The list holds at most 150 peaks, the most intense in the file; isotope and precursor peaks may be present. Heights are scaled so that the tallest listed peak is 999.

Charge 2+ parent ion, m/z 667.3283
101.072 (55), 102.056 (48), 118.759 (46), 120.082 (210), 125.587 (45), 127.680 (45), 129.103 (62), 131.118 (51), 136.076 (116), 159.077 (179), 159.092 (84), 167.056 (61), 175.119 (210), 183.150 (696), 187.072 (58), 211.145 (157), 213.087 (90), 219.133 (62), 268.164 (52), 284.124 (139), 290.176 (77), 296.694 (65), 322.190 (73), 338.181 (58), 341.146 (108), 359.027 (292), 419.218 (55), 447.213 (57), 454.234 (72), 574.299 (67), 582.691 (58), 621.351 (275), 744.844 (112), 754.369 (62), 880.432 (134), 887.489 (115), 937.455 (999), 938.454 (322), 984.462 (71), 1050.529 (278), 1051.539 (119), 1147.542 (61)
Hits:
- DAPLGGSDWIFR, probability 0.99
PTMs: none | Calculated mass: 1332.6463 Da | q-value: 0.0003 | Neutral mass: 1332.642 Da
Peak annotations:
120.082	imm. F
159.077	a2
159.092	imm. W
175.119	y1
183.150	internal PL-CO
187.072	b2
211.145	internal PL
268.164	internal PLG
284.124	b3
322.190	y2
454.234	b5
574.299	y10^2+
621.351	y4
880.432	y7
937.455	y8
938.454	y8 isotope
1050.529	y9
1051.539	y9 isotope

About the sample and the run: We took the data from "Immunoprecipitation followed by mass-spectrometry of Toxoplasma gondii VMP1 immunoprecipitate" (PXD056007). Sampled organism(s): Toxoplasma gondii RH. The sample: strain: RH TIR1; material: tachyzoites grown in human foreskin fibroblasts; genotype: VMP1 auxin-inducible degron, HA-tagged; treatment: no auxin (IAA); time: 48 h post-infection; extract: anti-HA immunoprecipitate. Enzyme used for proteolysis: trypsin. Acquisition details: instrument Q Exactive HF, fragmentation HCD.